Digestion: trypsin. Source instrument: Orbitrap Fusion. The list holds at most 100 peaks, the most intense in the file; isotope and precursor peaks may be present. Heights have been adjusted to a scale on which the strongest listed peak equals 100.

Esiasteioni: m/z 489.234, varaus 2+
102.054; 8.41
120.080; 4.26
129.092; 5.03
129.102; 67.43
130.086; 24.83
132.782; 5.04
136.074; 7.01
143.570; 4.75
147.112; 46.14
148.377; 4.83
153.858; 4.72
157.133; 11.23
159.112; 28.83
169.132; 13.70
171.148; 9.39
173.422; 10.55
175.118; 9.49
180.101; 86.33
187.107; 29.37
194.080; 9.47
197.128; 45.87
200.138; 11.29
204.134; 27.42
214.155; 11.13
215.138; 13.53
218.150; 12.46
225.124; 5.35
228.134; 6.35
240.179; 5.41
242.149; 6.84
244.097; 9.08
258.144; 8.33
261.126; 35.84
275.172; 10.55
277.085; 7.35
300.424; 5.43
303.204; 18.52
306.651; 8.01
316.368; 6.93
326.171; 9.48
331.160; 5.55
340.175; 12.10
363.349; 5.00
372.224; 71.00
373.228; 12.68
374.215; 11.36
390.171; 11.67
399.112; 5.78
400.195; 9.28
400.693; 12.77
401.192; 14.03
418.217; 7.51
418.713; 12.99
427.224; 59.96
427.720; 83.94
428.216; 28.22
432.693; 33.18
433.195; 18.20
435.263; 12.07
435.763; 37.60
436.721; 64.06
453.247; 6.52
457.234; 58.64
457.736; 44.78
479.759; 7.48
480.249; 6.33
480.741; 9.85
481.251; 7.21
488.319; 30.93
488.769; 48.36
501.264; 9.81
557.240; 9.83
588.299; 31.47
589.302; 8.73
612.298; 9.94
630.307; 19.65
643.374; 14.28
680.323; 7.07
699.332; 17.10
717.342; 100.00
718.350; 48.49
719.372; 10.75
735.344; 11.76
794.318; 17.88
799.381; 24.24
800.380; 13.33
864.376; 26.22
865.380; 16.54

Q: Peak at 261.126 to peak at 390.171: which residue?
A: Gap of 129.045 observed, consistent with residue mass 129.043 for glutamate (E).

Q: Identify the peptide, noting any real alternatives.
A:
1) LM(ox)ESEPAGK | 99%

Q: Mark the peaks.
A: 102.05 [imm(E)], 129.10 [y1-H2O], 130.09 [y1-NH3], 147.11 [y1], 187.11 [y2-NH3], 197.13 [b2-CH4SO], 204.13 [y2], 258.14 [y3-NH3], 261.13 [b2], 275.17 [y3], 326.17 [b3-CH4SO], 372.22 [y4], 373.23 [y4 isotope], 390.17 [b3], 400.69 [y8-CH4SO(2+)], 432.69 [y8(2+)], 433.20 [y8(2+) isotope], 457.23 [precursor-CH4SO(2+)], 457.74 [precursor-CH4SO(2+) isotope], 501.26 [y5], 588.30 [y6], 589.30 [y6 isotope], 699.33 [y7-H2O], 717.34 [y7], 718.35 [y7 isotope], 800.38 [y8-CH4SO], 864.38 [y8], 865.38 [y8 isotope]

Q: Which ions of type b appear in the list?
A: b2 and b3.

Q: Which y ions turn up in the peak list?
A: y1, y2, y3, y4, y5, y6, y7 and y8.